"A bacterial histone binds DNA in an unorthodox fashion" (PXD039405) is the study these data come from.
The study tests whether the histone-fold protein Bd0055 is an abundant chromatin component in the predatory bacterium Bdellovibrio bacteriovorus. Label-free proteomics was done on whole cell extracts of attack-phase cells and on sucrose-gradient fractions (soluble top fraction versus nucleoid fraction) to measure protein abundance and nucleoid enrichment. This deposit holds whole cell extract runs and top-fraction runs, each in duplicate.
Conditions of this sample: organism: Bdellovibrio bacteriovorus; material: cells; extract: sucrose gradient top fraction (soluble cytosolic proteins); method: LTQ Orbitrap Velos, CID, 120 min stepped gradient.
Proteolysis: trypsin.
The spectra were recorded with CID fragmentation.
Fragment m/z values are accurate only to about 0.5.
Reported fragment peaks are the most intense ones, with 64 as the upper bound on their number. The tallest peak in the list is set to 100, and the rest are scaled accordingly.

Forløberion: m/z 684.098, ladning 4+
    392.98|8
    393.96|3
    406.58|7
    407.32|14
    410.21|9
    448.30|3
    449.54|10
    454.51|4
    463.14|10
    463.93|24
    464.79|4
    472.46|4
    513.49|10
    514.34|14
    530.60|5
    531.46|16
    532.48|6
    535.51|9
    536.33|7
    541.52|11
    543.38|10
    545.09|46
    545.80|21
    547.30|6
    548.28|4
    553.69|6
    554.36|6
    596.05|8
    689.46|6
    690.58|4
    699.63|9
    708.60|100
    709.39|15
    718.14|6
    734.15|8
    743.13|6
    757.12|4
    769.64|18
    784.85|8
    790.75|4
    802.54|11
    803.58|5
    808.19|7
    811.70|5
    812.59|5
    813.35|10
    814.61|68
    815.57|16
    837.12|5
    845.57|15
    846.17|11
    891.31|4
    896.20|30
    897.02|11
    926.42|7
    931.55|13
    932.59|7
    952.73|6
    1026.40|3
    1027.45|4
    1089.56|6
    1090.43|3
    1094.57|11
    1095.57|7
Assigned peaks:
mz,ion
448.30,y4
689.46,y6
802.54,y7
931.55,y8
1094.57,y9
814.61,y14^2
543.38,y14^3
896.20,y15^2
952.73,y16^2
769.64,y19^3
845.57,y21^3
410.21,b4-18
813.35,b7-17
926.42,b8-17
1089.56,b9-17
708.60,y12^2 or b12^2
803.58,y7 13C
932.59,y8 13C
1090.43,b9-17 13C
1095.57,y9 13C
Likeliest peptide: QALDHQHLYPDPSHYELLQTLSK (99%)
Modified residues: none; Organism: Bdellovibrio bacteriovorus